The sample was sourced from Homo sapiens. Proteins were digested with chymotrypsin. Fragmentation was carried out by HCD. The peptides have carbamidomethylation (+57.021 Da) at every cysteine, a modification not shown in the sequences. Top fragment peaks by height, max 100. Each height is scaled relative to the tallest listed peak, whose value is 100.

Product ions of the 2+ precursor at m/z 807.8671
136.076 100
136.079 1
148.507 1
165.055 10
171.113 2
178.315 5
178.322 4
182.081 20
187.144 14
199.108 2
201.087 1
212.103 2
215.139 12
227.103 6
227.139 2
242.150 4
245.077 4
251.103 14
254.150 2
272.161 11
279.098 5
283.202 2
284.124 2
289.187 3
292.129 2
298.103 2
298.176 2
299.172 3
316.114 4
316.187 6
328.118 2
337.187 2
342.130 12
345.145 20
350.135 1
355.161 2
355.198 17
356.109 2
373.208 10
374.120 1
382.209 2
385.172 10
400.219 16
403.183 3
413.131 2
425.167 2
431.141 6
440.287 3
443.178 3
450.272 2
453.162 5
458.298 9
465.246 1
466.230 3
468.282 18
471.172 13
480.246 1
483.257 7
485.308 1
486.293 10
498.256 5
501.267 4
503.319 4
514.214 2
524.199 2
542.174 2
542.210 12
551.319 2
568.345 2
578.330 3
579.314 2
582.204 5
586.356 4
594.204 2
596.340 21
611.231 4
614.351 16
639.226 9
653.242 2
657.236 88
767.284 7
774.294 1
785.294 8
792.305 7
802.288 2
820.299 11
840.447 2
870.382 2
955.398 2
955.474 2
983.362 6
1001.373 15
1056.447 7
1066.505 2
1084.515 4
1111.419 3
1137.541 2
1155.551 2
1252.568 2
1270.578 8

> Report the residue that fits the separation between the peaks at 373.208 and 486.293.
That is a gap of 113.085, so it matches leucine or isoleucine (L/I) (residue mass 113.084).

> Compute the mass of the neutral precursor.
1613.720 Da; that is (m/z − 1.00728) times 2.

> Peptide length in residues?
Number of residues: 14.

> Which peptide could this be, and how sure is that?
TITGLQPEDEADYY
Conf.: 99%

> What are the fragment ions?
136.08 immonium Y, 171.11 GL internal, 182.08 y1, 187.14 a2, 199.11 PE-CO internal, 201.09 EA internal, 215.14 b2, 227.10 PE internal, 242.15 LQ internal, 245.08 ED internal, 251.10 DY-CO internal, 254.15 ITG-H2O internal, 272.16 ITG internal, 279.10 DY internal, 298.10 DEA-H2O internal, 298.18 b3-H2O, 299.17 GLQ internal, 316.11 DEA internal, 316.19 b3, 342.13 PED internal, 345.15 y2, 350.14 ADY internal, 355.16 QPE internal, 355.20 b4-H2O, 356.11 EDE-H2O internal, 373.21 b4, 374.12 EDE internal, 400.22 TGLQ internal, 431.14 DEAD internal, 458.30 a5, 468.28 b5-H2O, 471.17 PEDE internal, 486.29 b5, 542.21 PEDEA internal, 586.36 a6, 596.34 b6-H2O, 614.35 b6, 657.24 PEDEAD internal, 840.45 b8, 955.47 b9, 983.36 y8-H2O, 1001.37 y8, 1066.51 b10-H2O, 1084.52 b10, 1111.42 y9-H2O, 1137.54 b11-H2O, 1155.55 b11, 1252.57 b12-H2O, 1270.58 b12

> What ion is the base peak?
The signal at m/z 136.076 corresponds to immonium Y, namely the immonium ion of tyrosine.

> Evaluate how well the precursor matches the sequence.
m/z (calc) = 807.8621; error = +6.2 ppm.